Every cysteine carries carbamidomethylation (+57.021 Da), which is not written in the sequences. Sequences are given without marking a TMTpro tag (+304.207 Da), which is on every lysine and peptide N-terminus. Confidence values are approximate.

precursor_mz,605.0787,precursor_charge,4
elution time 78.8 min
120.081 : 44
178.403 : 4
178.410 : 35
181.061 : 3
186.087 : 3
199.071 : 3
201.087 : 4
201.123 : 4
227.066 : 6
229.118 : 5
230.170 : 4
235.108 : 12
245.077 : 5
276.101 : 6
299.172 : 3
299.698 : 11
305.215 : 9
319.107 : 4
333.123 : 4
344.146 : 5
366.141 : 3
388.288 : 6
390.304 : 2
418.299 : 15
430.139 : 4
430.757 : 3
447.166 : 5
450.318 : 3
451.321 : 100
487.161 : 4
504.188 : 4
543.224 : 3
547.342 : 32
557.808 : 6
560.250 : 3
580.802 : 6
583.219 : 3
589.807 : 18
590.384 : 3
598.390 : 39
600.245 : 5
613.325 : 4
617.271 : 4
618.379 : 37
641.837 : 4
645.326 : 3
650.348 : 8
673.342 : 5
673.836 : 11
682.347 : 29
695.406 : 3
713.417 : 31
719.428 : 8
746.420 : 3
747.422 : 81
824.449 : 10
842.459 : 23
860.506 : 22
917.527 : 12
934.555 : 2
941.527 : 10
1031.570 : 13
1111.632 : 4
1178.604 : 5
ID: LEAELGNM[Oxidation]QGLVEDFK
Certainty: 0.99
Formula: C94[13C]14H175N21[15N]4O34S; Calculated mass: 2416.2805 Da; Precursor mass error: +2.1 ppm; Intensity explained: 73%; Bonds covered: 14 of 15; Species: Homo sapiens; Order not fixed by the main ion series: G10-L11
Ions assigned:
120.081 : 44 <imm F>
178.403 : 4 <unassigned>
178.410 : 35 <unassigned>
181.061 : 3 <unassigned>
186.087 : 3 <int(QG)>
199.071 : 3 <unassigned>
201.087 : 4 <int(EA)>
201.123 : 4 <int(VE-CO)>
227.066 : 6 <int(ED-H2O)>
229.118 : 5 <int(VE)>
230.170 : 4 <unassigned>
235.108 : 12 <unassigned>
245.077 : 5 <int(ED)>
276.101 : 6 <int(M[Oxidation]Q)>
299.172 : 3 <int(QGL)>
299.698 : 11 <y2 2+>
305.215 : 9 <tag ion>
319.107 : 4 <int(GNM[Oxidation])>
333.123 : 4 <int(M[Oxidation]QG)>
344.146 : 5 <int(VED)>
366.141 : 3 <unassigned>
388.288 : 6 <unassigned>
390.304 : 2 <a1>
418.299 : 15 <b1>
430.139 : 4 <unassigned>
430.757 : 3 <unassigned>
447.166 : 5 <int(GNM[Oxidation]Q)>
450.318 : 3 <unassigned>
451.321 : 100 <y1>
487.161 : 4 <unassigned>
504.188 : 4 <unassigned>
543.224 : 3 <unassigned>
547.342 : 32 <b2>
557.808 : 6 <unassigned>
560.250 : 3 <unassigned>
580.802 : 6 <unassigned>
583.219 : 3 <unassigned>
589.807 : 18 <unassigned>
590.384 : 3 <a3>
598.390 : 39 <y2>
600.245 : 5 <unassigned>
613.325 : 4 <unassigned>
617.271 : 4 <unassigned>
618.379 : 37 <b3>
641.837 : 4 <unassigned>
645.326 : 3 <unassigned>
650.348 : 8 <unassigned>
673.342 : 5 <unassigned>
673.836 : 11 <unassigned>
682.347 : 29 <unassigned>
695.406 : 3 <y3-H2O>
713.417 : 31 <y3>
719.428 : 8 <a4>
746.420 : 3 <unassigned>
747.422 : 81 <b4>
824.449 : 10 <y4-H2O>
842.459 : 23 <y4>
860.506 : 22 <b5>
917.527 : 12 <b6>
934.555 : 2 <unassigned>
941.527 : 10 <y5>
1031.570 : 13 <b7>
1111.632 : 4 <y7>
1178.604 : 5 <b8>

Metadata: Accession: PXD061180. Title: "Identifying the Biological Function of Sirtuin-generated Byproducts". Organism of origin: Homo sapiens. Conditions of this sample: strain: HCT116; material: cell lysate; extract: soluble fraction after 48-58 °C heat gradient; multiplexed treatments: water control, O-acetyl-ADP-ribose, ADP-ribose, nicotinamide, NAD, AMP (1 mM each). Peptides were produced with trypsin as the protease. MS/MS on Orbitrap Fusion Lumos, fragmentation by HCD.